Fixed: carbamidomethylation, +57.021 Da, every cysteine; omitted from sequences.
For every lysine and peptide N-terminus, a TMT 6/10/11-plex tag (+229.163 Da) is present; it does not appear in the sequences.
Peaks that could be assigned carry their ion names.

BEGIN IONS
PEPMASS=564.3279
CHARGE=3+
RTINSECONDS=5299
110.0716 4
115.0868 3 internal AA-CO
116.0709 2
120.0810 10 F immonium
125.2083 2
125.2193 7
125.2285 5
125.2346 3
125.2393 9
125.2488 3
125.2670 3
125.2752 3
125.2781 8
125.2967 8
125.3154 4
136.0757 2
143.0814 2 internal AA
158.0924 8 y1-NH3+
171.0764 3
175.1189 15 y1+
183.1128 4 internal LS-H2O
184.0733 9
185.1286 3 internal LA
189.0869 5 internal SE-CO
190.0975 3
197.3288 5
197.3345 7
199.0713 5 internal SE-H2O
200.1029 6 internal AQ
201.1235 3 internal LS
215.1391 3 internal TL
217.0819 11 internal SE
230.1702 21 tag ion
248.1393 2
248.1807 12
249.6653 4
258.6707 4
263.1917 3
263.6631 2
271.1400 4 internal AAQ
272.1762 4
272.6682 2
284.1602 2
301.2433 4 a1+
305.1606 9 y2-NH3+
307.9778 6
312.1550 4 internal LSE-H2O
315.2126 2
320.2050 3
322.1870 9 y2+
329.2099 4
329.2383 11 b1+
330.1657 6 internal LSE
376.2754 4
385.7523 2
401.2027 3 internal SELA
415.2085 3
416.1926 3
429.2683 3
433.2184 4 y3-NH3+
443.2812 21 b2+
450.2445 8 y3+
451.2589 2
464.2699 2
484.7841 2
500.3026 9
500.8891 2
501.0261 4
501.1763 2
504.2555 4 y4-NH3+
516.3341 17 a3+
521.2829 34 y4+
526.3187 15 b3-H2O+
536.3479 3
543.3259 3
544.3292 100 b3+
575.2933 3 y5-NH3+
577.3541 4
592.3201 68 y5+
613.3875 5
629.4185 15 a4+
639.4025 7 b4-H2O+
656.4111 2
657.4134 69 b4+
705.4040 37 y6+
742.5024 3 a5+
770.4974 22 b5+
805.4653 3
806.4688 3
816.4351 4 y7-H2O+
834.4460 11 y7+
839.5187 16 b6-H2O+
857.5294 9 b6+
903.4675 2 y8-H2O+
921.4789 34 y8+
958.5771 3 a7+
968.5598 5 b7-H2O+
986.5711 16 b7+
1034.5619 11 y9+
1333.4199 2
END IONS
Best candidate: VNTLLSELAAQFR (prob. 0.99)
Chemical formula: C73[13C]4H128N19[15N]O22; Precursor mass error: +0.1 ppm; Explained intensity: 77%; Backbone bonds with an ion: 12 of 12; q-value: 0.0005; Order taken from the database: none

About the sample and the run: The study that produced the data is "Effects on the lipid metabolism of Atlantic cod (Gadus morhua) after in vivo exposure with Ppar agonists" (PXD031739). Species of origin: Gadus morhua. The sample: material: liver. The sample was digested using trypsin. MS/MS on Q Exactive, fragmentation by HCD.